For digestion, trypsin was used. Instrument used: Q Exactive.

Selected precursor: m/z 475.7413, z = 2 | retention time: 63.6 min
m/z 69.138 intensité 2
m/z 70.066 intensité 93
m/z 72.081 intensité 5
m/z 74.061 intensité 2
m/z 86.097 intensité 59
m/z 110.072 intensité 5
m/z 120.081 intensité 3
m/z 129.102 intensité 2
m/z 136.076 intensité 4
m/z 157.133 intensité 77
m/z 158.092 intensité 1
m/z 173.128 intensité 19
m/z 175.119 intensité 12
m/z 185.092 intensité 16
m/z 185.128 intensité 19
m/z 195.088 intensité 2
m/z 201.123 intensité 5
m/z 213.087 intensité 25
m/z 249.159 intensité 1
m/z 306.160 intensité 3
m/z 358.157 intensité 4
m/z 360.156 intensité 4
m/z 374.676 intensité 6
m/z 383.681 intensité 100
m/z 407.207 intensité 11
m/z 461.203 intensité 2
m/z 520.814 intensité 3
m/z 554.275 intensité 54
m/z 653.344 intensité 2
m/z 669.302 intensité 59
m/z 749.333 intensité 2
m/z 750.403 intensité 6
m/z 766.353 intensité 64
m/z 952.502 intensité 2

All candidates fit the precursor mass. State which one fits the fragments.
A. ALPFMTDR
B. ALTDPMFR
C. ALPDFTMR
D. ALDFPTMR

Answer: C
Matching b and y ions: 5 for A, 4 for B, 8 for C and 6 for D.

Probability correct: 99%
Assigned peaks:
mz,ion
383.681,y6²⁺
70.066,P immonium
157.133,a2
766.353,y6
669.302,y5
86.097,L/I immonium
554.275,y4
213.087,int. PD
185.128,b2
185.092,int. PD-CO
175.119,y1
407.207,y3
374.676,y6-H2O²⁺
360.156,int. PDF
306.160,y2
120.081,F immonium
461.203,int. PDFT
74.061,T immonium
749.333,y6-NH3
158.092,y1-NH3